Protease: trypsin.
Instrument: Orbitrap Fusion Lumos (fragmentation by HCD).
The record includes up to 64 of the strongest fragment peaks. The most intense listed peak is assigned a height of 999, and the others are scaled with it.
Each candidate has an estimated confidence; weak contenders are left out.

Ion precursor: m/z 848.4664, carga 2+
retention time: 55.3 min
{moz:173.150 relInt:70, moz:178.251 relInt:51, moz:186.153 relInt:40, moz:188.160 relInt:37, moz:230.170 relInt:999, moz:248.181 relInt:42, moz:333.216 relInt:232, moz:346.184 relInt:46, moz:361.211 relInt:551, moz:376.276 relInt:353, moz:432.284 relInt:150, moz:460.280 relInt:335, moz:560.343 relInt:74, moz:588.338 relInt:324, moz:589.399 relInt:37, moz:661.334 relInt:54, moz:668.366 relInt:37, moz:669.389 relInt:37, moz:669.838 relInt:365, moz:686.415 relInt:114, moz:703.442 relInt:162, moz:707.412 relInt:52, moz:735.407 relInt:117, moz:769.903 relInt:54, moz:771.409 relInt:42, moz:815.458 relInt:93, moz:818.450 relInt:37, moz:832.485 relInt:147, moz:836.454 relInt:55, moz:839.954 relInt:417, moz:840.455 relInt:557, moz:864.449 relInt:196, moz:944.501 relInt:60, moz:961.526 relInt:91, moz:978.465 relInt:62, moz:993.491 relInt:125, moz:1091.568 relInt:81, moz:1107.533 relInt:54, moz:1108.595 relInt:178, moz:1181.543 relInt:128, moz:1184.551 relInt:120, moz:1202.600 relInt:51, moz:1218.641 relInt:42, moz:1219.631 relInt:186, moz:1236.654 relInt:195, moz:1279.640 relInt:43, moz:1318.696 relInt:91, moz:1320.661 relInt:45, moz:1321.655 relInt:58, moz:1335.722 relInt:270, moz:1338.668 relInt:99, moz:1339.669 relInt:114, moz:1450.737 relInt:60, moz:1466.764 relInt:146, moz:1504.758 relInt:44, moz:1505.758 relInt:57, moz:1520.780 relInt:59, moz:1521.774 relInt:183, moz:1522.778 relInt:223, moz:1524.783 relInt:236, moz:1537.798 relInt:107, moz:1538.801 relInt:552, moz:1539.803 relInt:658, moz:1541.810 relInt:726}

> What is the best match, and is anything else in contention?
1. (+229.16)-MVQFEENGRK(+229.16) - confident

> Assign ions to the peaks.
intact tag (230.170); a1 (333.216); b1 (361.211); y1 (376.276); a2 (432.284); b2 (460.280); a3 (560.343); b3 (588.338); y3 (589.399); y9²⁺ (668.366); y4-NH3 (686.415); y4 (703.442); a4 (707.412); b4 (735.407); y5-NH3 (815.458); y5 (832.485); a5 (836.454); parent-NH3²⁺ (839.954); parent-NH3²⁺+i (840.455); b5 (864.449); y6-NH3 (944.501); y6 (961.526); b6 (993.491); y7-NH3 (1091.568); b7 (1107.533); y7 (1108.595); y8-H2O (1218.641); y8-NH3 (1219.631); y8 (1236.654); y9-NH3 (1318.696); b9 (1320.661); b9+i (1321.655); y9 (1335.722)

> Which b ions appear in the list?
b1, b2, b3, b4, b5, b6, b7 and b9.